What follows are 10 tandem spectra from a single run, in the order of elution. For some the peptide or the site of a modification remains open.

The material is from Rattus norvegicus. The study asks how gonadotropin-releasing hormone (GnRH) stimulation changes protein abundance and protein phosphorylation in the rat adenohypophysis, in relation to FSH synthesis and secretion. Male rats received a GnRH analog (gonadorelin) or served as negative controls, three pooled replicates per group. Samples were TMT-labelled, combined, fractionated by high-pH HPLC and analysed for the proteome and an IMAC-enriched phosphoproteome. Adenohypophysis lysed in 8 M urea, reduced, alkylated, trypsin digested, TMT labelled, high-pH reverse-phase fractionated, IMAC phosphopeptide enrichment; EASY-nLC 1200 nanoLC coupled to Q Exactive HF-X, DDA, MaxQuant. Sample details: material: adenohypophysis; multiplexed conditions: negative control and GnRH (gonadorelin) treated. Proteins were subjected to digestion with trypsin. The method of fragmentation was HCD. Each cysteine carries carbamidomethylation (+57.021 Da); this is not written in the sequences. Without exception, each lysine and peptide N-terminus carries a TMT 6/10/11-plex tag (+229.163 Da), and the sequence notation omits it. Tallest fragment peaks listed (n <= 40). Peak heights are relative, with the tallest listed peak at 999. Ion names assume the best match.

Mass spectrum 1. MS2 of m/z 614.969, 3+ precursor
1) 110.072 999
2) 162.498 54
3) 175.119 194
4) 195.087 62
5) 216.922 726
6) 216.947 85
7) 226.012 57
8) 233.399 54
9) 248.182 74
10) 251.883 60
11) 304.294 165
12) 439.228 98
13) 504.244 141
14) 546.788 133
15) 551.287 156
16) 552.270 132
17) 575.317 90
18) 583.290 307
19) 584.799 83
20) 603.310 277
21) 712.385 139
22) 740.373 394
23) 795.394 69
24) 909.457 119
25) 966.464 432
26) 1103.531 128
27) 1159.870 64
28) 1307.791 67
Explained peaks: y1 +R = 175.119; y3 +TY = 439.228; y6 +VQE = 795.394; y7 +N = 909.457; y8 +G = 966.464; y9 +H = 1103.531; y9^2+ = 552.270; b2 +CN = 504.244; b3 +V = 603.310; b4 +H = 740.373; a3 = 575.317; HG internal = 195.087; Imm-H = 110.072
Top candidate: CNVHHGNVQETYR [99%]

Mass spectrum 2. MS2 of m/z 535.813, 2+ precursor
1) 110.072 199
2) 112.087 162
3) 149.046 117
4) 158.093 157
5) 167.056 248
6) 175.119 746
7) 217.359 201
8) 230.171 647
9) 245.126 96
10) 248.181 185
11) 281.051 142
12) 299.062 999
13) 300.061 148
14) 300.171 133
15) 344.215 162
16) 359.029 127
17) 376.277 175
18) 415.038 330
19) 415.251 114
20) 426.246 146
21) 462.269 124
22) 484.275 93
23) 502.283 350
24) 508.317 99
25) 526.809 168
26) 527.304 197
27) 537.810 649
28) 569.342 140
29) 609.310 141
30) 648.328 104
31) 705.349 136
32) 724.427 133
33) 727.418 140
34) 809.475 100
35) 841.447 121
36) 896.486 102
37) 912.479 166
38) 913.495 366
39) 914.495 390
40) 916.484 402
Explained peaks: y1 +R = 175.119; y5 = 569.342; y7 +AS = 727.418; b1 +N = 344.215; b2 +A = 415.251; b3 +S = 502.283; b6 +PPL = 809.475; y1-17 = 158.093; y2-17 = 245.126; b3-18 = 484.275; precursor-18^2+ = 526.809; precursor-17^2+ = 527.304; Imm-R-17 = 112.087; intact tag = 230.171
Top candidate: NASPPLSR [99%]

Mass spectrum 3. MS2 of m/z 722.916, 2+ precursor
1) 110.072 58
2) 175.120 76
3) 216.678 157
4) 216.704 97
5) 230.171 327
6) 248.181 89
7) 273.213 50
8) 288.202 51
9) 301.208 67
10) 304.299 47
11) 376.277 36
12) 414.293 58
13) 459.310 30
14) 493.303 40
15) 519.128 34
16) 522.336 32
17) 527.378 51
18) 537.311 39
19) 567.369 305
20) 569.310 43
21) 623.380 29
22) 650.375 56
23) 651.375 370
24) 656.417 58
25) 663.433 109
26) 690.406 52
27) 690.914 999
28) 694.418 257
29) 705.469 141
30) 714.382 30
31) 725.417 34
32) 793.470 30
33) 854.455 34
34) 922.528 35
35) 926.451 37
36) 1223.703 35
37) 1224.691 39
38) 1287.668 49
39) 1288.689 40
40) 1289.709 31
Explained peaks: y1 +K = 376.277; b1 +A = 301.208; b2 +L = 414.293; b3 +I = 527.378; b4 +E = 656.417; b5 +H = 793.470; b6 +E = 922.528; y4-64 = 725.417; y5-64 = 854.455; a1 = 273.213; precursor-64^2+ = 690.914; Imm-H = 110.072; intact tag = 230.171
Top candidate: ALIEHEM(+15.99)K [90%]

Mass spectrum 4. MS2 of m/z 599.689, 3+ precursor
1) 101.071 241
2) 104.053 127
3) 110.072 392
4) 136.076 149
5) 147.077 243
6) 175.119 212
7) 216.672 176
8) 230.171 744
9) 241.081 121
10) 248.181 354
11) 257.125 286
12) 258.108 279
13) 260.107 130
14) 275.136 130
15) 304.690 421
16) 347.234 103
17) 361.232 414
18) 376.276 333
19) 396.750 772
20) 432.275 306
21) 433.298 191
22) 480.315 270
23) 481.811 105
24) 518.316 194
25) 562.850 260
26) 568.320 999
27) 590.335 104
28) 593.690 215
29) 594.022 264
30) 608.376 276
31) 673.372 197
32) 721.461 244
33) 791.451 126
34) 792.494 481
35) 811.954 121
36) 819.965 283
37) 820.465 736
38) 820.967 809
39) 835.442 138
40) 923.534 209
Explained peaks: y1 +K = 376.276; y5 = 835.442; b3^2+ +KFE = 432.275; b4^2+ +V = 481.811; precursor-18^3+ = 593.690; intact tag = 230.171; precursor-18^3+ isotope = 594.022
Top candidate: KFEVSEENK [80%]

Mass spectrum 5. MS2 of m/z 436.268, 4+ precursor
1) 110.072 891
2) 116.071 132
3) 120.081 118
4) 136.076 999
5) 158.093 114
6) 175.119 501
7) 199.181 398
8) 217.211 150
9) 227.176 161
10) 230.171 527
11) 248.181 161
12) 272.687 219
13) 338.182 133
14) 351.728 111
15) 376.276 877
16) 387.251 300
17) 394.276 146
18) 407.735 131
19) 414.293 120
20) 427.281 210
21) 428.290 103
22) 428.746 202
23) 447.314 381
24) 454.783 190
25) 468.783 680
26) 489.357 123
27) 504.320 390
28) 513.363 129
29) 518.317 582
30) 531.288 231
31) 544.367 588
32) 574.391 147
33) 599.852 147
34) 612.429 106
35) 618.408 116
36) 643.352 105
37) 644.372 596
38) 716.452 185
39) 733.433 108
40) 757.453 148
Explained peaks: y1 +K = 376.276; y2 +A = 447.314; y3 +P = 544.367; y3^2+ = 272.687; b3^2+ +KGE = 387.251; b4^2+ +Y = 468.783; b5^2+ +V = 518.317; b6^2+ +Y = 599.852; Imm-Y = 136.076; intact tag = 230.171
Top candidate: KGEYVYPAK [99%]

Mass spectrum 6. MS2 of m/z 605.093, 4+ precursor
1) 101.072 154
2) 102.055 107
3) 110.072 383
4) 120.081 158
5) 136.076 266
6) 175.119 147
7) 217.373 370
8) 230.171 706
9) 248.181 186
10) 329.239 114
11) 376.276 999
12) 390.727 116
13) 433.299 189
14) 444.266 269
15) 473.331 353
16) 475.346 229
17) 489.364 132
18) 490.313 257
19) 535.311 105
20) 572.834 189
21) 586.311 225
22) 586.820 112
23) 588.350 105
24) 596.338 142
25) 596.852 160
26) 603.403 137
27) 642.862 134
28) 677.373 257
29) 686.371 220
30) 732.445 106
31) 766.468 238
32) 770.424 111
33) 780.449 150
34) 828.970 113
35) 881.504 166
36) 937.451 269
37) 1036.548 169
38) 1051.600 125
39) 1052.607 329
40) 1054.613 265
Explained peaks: y1 +K = 376.276; y2 +V = 475.346; y3 +Q = 603.403; y4 +E = 732.445; b8^2+ = 586.311; b9^2+ +L = 642.862; b10^2+ +S = 686.371; b10-18^2+ = 677.373; b12-18^2+ = 770.424; Imm-Q = 101.072; Imm-E = 102.055; intact tag = 230.171
Top candidate: QRDETALQLSVSQEQVK [90%]

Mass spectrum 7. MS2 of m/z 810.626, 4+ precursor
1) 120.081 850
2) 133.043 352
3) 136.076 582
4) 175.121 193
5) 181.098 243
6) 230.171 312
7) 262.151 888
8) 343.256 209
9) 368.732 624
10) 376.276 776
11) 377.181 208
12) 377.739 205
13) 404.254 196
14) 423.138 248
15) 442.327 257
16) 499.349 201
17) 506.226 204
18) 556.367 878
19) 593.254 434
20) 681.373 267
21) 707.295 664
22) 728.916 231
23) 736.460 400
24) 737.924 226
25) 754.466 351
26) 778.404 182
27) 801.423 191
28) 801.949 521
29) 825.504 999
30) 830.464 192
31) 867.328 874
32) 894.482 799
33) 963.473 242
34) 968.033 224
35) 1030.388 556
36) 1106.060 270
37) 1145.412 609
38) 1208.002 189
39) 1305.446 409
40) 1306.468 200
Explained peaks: y1 +R = 175.121; y2 +S = 262.151; y3 +D = 377.181; y4 +E = 506.226; y5 +S = 593.254; y6 +N = 707.295; y7 +C = 867.328; y8 +Y = 1030.388; y9 +D = 1145.412; y10 +C = 1305.446; y21^2+ = 1208.002; b1 +L = 343.256; b2 +V = 442.327; b3 +G = 499.349; b4 +G = 556.367; b6 +PT = 754.466; b7 +A = 825.504; b13^2+ = 681.373; b14^2+ +I = 737.924; b15^2+ +Q = 801.949; b16^2+ +G = 830.464; b17^2+ +Q = 894.482; b18^2+ +F = 968.033; b6-18 = 736.460; b14-18^2+ = 728.916; Imm-F = 120.081; Imm-C(cam) = 133.043; Imm-Y = 136.076; intact tag = 230.171
Top candidate: LVGGPTAPGSGHTIQGQFCDYCNSEDSR [99%]

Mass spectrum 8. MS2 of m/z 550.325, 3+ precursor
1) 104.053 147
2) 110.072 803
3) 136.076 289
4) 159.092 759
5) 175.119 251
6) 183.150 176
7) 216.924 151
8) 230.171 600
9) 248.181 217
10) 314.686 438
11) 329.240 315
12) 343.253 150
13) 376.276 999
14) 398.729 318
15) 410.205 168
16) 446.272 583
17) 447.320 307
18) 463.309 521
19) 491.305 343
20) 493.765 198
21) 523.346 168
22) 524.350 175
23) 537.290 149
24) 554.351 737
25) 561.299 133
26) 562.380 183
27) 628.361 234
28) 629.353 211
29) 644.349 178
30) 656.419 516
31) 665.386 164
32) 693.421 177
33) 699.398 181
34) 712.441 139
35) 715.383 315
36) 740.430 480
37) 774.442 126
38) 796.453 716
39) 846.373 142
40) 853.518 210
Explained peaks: y1 +K = 376.276; y2 +D = 491.305; y3 +H = 628.361; y3^2+ = 314.686; y4 +A = 699.398; y5 +P = 796.453; y5^2+ = 398.729; b1 +V = 329.240; b3 +PQ = 554.351; b4 +W = 740.430; b5 +L = 853.518; y6-18^2+ = 446.272; Imm-H = 110.072; Imm-W = 159.092; intact tag = 230.171
Top candidate: VPQWLPAHDK [99%]

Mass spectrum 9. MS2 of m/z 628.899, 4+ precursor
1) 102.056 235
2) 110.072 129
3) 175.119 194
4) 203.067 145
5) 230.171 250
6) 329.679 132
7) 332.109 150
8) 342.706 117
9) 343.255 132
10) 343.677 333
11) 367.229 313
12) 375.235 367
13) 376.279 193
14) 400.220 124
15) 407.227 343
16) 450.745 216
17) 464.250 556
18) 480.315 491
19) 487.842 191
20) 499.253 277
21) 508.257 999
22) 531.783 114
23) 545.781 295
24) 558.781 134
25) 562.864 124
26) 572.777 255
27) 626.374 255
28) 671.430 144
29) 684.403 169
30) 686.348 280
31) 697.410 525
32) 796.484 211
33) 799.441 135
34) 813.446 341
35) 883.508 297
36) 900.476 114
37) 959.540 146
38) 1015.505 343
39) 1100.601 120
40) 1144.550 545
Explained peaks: y1 +K = 376.279; y5^2+ = 487.842; b8^2+ = 562.864; Imm-E = 102.056; intact tag = 230.171
Top candidate: KAPGVAAAVAEDAGLKK [60%]

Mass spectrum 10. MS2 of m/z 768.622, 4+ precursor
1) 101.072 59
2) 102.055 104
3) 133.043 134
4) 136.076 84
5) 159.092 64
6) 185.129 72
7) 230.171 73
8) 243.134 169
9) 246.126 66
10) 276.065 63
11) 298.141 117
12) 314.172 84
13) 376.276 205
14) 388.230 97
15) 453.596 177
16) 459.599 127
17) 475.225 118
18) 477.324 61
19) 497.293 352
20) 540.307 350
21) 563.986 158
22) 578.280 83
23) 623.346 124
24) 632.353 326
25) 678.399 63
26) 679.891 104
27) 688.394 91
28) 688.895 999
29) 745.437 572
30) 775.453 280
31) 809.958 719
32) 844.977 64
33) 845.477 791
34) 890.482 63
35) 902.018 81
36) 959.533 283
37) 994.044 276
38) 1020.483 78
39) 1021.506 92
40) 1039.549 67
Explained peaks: y1 +K = 376.276; y2 +T = 477.324; y4 +SN = 678.399; y5 +P = 775.453; y5^2+ = 388.230; y6 +D = 890.482; b3 +M(+15.99)SN = 578.280; b7 = 1020.483; Imm-Q = 101.072; Imm-E = 102.055; Imm-C(cam) = 133.043; Imm-W = 159.092; intact tag = 230.171
Top candidate: M(+15.99)SNWQGAIDSCLEALEMDPSNTK [90%]